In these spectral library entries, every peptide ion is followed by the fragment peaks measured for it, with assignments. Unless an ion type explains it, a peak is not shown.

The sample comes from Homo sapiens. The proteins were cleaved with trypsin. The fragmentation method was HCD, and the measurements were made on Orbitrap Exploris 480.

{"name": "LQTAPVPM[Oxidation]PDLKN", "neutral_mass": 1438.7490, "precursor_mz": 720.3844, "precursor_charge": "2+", "masses": [212.103,214.155,225.123,230.113,242.150,245.095,261.156,268.165,325.187,326.170,343.198,369.213,374.240,396.224,414.234,415.707,441.216,454.266,457.175,513.768,549.285,570.259,586.319,590.804,592.344,610.355,653.295,654.834,698.354,711.377,766.410,813.380,830.406,854.441,929.472,962.529,1009.502,1026.527,1033.564,1097.564,1134.613,1180.604,1181.591,1198.612], "heights": [5,4,16,4,66,5,9,3,23,6,33,4,6,32,11,9,5,6,6,11,2,7,24,3,6,5,3,4,13,4,18,4,83,3,4,29,5,100,8,19,17,3,3,39], "assignment": ["int QT-H2O","a2","b2-NH3","int QT","b2","int PM[Oxidation]","y2","int APV","b3-H2O","b3-NH3","b3","int TAPV","y3","b4-H2O","b4","y7++","int PVPM[Oxidation]","int PDLK","int PM[Oxidation]PD","y9++","y10++","int PM[Oxidation]PDL","y5","y11-H2O++","b6-H2O","b6","int PVPM[Oxidation]PD","y12-H2O++","int PM[Oxidation]PDLK","prec-H2O++","y7-CH4SO","y7-NH3","y7","b8","y8","y9-CH4SO","y9-NH3","y9","y10-CH4SO","y10","y11-CH4SO","y11-H2O","y11-NH3","y11"]}
Assignment confidence: very high, 98%

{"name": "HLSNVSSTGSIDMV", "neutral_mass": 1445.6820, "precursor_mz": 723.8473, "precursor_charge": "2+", "masses": [201.123,219.080,223.155,229.118,247.075,249.127,251.150,316.150,364.154,373.172,404.701,433.212,452.225,476.728,485.733,523.298,533.269,551.293,590.783,620.314,638.324,707.346,808.393,826.403,865.414,883.424,952.446,970.458,1065.531,1083.542,1180.558,1198.568,1329.607], "heights": [8,33,5,9,22,28,17,13,8,13,10,15,7,18,10,6,11,40,7,13,26,11,11,15,4,18,35,33,16,18,7,100,8], "assignment": ["int LS","int DM-CO","a2","int ID","int DM","y2","b2","int SID","y3","int GSID","b8-H2O++","b9-H2O++","b4","b10-H2O++","b10++","a5","b11-H2O++","b5","b12-H2O++","b6-H2O","b6","b7-H2O","b8-H2O","b8","b9-H2O","b9","b10-H2O","b10","b11-H2O","b11","b12-H2O","b12","b13"]}
Assignment confidence: very high, 99%

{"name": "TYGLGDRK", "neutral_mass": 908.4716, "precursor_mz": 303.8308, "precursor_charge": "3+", "masses": [221.092,237.123,238.135,265.118,294.677,323.187,396.206,404.719,418.241,457.251,458.235,475.262,588.346,627.355,645.367], "heights": [12,75,7,3,20,52,3,29,5,4,3,100,15,1,40], "assignment": ["int YG","a2","y4++","b2","y5++","y6++","y7-NH3++","y7++","y3","y4-H2O","y4-NH3","y4","y5","y6-H2O","y6"]}
Assignment confidence: very high, 99%

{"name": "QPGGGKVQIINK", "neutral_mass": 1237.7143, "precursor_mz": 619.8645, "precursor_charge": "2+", "masses": [208.108,209.092,226.118,228.134,243.145,244.129,261.155,323.135,341.218,368.192,374.240,380.156,397.183,424.243,480.785,487.323,507.308,508.251,537.806,538.300,546.811,555.835,607.319,610.857,611.352,615.381,714.450,734.392,735.376,842.543,847.477,848.460,899.564,956.587,960.560,961.546,1013.608,1074.605,1075.589], "heights": [6,5,6,2,2,6,26,1,1,2,9,3,2,2,2,3,5,2,2,1,2,6,5,85,100,3,4,2,7,1,4,12,1,1,5,9,7,1,4], "assignment": ["b2-H2O","b2-NH3","b2","int VQ","y2-H2O","y2-NH3","y2","b4-NH3","int VQI","b8-NH3++","y3","b5-NH3","b5","b9-H2O++","b10-H2O++","y4","y10++","b6-NH3","b11-H2O++","b11-NH3++","b11++","y11++","b7-NH3","prec-H2O++","prec-NH3++","y5","y6","b8-H2O","b8-NH3","y7","b9-H2O","b9-NH3","y8","y9","b10-H2O","b10-NH3","y10","b11-H2O","b11-NH3"]}
Assignment confidence: very high, 99%